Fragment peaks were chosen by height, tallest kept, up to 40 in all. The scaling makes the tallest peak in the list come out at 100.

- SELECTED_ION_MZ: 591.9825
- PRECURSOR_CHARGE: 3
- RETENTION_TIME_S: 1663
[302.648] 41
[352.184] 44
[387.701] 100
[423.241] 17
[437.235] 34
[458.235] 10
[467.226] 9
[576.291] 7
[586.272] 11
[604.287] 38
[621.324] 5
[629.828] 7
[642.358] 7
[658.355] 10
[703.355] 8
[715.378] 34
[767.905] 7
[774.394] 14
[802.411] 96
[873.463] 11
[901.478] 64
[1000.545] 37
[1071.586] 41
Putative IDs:
1. HELSHVAVVSGSIDAPR (99%)
Elemental formula: C76H124N24O25
Theoretical neutral mass: 1772.9169 Da
Error: +4.9 ppm
Intensity explained: 93%
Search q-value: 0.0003
Neutral mass: 1772.926 Da
Peak labels: y4 = 458.235, y6 = 658.355, y7 = 715.378, y8 = 802.411, y9 = 901.478, y10 = 1000.545, y11 = 1071.586, b4 = 467.226, b5 = 604.287, b5^2 = 302.648, b6 = 703.355, b6^2 = 352.184, b7 = 774.394, b7^2 = 387.701, b8 = 873.463, b8^2 = 437.235, b5-H2O = 586.272, a5 = 576.291

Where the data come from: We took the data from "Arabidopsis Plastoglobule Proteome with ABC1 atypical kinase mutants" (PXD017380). Origin (species): Arabidopsis thaliana. The study asks how loss of ABC1 atypical kinases changes the protein composition of chloroplast plastoglobules and thylakoids in Arabidopsis. Wild type and null mutants abc1k1, abc1k3 and abc1k6 were grown on soil, and plastoglobule and thylakoid proteins were separated on two gels (biological replicates). Each lane was cut into gel slices and analysed by label-free LC-MS/MS. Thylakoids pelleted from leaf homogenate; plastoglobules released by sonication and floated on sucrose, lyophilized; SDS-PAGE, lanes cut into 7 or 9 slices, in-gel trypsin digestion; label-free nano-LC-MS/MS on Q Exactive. Recorded for this sample: strain: Col-0; time: 2.5 weeks growth; medium: soil, 16 hour photoperiod. The proteins were cleaved with trypsin. Analysis was carried out on Q Exactive.